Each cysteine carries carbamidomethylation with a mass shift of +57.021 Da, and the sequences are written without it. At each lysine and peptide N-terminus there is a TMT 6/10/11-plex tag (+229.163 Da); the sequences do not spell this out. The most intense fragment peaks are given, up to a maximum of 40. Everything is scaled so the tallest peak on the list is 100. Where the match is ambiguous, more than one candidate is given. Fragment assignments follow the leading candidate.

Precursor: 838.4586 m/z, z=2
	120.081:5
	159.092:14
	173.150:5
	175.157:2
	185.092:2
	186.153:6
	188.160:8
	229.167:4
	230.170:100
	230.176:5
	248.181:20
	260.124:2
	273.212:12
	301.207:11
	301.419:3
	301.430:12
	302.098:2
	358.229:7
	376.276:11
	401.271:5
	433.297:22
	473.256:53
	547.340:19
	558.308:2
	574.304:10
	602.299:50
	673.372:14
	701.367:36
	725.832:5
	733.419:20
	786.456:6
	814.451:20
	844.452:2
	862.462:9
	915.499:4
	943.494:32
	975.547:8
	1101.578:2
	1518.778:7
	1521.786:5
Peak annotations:
ion	m/z
y1	376.276
y2	433.297
y3	547.340
y4	733.419
y5	862.462
y6	975.547
b1	301.207
b2	358.229
b3	473.256
b4	602.299
b5	701.367
b6	814.451
b7	943.494
y5-H2O	844.452
a1	273.212
a4	574.304
a5	673.372
a6	786.456
a7	915.499
internal GDE	302.098
imm(W)	159.092
intact tag	230.170
Proposed peptides:
* AGDEVLEWNGK - almost certain, 99%
Molecular formula: C69[13C]8H120N16[15N]2O23 | Calculated mass: 1674.8983 Da | Cleavages seen: 10 of 10 | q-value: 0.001 | Protein: Regulating synaptic membrane exocytosis protein 1 (Rims1, Q99NE5) | Species: Mus musculus | Stretches of unproven order: none

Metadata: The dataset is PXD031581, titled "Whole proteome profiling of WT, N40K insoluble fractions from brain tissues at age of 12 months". The sample analysed here came from Mus musculus. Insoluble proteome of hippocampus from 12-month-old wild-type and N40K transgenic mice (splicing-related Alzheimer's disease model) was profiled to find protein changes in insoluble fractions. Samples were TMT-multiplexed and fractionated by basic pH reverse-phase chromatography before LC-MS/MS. Sample conditions: run type: fraction series; material: hippocampus; time: 12 months of age; extract: RIPA-insoluble fraction (8 M urea, 2% SDS); tmt mix: wild type and N40K transgenic; fraction: 34. Proteins were subjected to digestion with trypsin. Precursors were fragmented using HCD; instrument: Q Exactive HF.